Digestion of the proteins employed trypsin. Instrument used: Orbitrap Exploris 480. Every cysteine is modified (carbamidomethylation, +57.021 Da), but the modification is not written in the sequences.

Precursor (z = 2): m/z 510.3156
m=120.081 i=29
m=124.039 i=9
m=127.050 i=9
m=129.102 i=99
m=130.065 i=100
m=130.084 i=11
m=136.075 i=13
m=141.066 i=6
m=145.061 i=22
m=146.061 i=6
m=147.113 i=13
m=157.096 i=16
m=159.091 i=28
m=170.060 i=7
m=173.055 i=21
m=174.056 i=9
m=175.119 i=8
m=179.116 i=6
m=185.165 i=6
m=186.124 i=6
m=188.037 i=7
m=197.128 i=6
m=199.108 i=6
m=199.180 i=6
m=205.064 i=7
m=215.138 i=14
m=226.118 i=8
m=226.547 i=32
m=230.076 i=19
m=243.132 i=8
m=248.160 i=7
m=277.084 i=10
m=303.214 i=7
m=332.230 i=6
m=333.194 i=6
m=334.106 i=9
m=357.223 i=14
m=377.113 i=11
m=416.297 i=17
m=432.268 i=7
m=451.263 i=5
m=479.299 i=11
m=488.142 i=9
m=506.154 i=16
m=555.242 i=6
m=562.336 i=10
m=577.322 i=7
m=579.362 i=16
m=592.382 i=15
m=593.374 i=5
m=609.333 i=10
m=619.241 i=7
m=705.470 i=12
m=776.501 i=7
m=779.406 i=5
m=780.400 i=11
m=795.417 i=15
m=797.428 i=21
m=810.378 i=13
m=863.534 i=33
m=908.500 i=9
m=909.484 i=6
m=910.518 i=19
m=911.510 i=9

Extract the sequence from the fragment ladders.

The precursor sits at m/z 510.3156 with charge 2+, so the neutral mass is 1018.617 Da.

Beginning at water plus a proton (19.018), read the y ions from the C-terminus:
y1 147.113: +128.095 = K
y3 332.230: +185.117 = a gap that could be G + K
y4 479.299: +147.069 = F
y5 592.382: +113.083 = L/I
y6 705.470: +113.088 = L/I
y7 776.501: +71.031 = A
y8 863.534: +87.033 = S
Delta (MH+ - last y): 156.09 = a gap that could be R, or G + V

Partial sequence: (156.09 Da)SALLF(185.117 Da)K. Leu and Ile weigh the same, so both are written L.

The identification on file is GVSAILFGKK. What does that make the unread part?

The gap of 156.09 is GV, calculated 156.090.
The gap of 185.117 is GK, calculated 185.116.
Peptide mass: 1018.618 Da (calculated).

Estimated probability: 99%
Ions assigned: a2 = 129.10, y8 = 863.53, imm F = 120.08, b2 = 157.10, y5 = 592.38, y1 = 147.11, y6 = 705.47, y4 = 479.30, y1-17 = 130.08, b3-18 = 226.12, y7 = 776.50, y8^2+ = 432.27, y3 = 332.23, int. FGK = 333.19